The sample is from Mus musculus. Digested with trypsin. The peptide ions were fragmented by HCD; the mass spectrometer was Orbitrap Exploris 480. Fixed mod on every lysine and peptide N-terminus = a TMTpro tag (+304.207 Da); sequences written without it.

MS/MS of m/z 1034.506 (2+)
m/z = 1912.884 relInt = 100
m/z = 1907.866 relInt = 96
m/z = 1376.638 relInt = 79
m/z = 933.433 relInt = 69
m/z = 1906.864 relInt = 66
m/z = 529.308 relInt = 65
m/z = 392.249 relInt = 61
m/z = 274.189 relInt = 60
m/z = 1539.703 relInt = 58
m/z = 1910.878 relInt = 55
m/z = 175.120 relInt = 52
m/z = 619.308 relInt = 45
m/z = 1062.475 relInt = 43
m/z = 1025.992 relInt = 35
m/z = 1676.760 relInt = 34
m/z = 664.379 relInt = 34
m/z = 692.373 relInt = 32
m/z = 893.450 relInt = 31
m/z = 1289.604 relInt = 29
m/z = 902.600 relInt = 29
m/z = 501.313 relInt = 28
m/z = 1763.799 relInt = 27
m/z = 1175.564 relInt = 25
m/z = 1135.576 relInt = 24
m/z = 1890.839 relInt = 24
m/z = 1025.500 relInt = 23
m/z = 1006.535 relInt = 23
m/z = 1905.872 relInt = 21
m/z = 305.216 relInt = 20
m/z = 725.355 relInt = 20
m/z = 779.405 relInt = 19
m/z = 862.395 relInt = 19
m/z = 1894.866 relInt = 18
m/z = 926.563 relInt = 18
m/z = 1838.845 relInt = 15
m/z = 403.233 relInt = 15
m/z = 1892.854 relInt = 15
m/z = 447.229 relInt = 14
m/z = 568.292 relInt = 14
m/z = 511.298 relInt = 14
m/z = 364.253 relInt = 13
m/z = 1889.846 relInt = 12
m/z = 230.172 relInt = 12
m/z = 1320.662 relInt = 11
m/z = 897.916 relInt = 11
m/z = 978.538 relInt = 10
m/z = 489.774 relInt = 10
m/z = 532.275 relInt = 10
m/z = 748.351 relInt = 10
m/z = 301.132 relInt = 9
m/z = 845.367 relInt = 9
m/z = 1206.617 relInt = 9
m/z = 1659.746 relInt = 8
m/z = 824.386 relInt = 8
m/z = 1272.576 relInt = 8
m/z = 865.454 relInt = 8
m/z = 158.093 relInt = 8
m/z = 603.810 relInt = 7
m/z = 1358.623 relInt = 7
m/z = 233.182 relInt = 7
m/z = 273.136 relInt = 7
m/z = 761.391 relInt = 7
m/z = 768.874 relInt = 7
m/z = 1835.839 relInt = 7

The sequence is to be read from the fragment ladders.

The precursor ion at m/z 1034.506 carries charge 2+, so its neutral mass is 2066.997 Da.

Start at 19.018 (water plus a proton) and follow the y series from the C-terminus:
y1 175.120: +156.102 = R
y2 274.189: +99.069 = V
y3 403.233: +129.044 = E
y4 532.275: +129.042 = E
y5 619.308: +87.033 = S
y6 748.351: +129.043 = E
y7 862.395: +114.044 = N
y8 933.433: +71.038 = A
y9 1062.475: +129.042 = E
y10 1175.564: +113.089 = L/I
y11 1289.604: +114.040 = N
y12 1376.638: +87.034 = S
y13 1539.703: +163.065 = Y
y14 1676.760: +137.057 = H
What remains between the final y ion and the whole peptide (MH+)? 391.24 = S with the terminal +304.21

b series, read from the N-terminus, starting from a proton (1.007):
b1 392.249: +391.242 = S with the terminal +304.21
b2 529.308: +137.059 = H
b3 692.373: +163.065 = Y
b4 779.405: +87.032 = S
b5 893.450: +114.045 = N
b6 1006.535: +113.085 = L/I
b7 1135.576: +129.041 = E
b8 1206.617: +71.041 = A
b9 1320.662: +114.045 = N

SHYSNIEANESEEVR is the matched peptide, and its calculated mass is 2066.983 Da. These steps cannot tell L from I.

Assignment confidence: 99%
Matched peaks: 158.093: y1-NH3 | 175.120: y1 | 273.136: int. HY-CO | 274.189: y2 | 301.132: int. HY | 305.216: tag ion | 364.253: a1 | 392.249: b1 | 403.233: y3 | 501.313: a2 | 511.298: b2-H2O | 529.308: b2 | 532.275: y4 | 568.292: b7(2+) | 603.810: b8(2+) | 619.308: y5 | 664.379: a3 | 692.373: b3 | 725.355: b10(2+) | 748.351: y6 | 761.391: b4-H2O | 768.874: b11(2+) | 779.405: b4 | 824.386: b12-H2O(2+) | 845.367: y7-NH3 | 862.395: y7 | 865.454: a5 | 893.450: b5 | 897.916: b13(2+) | 933.433: y8 | 978.538: a6 | 1006.535: b6 | 1025.500: parent-H2O(2+) | 1025.992: parent-NH3(2+) | 1062.475: y9 | 1135.576: b7 | 1175.564: y10 | 1206.617: b8 | 1272.576: y11-NH3 | 1289.604: y11 | 1320.662: b9 | 1358.623: y12-H2O | 1376.638: y12 | 1539.703: y13 | 1659.746: y14-NH3 | 1676.760: y14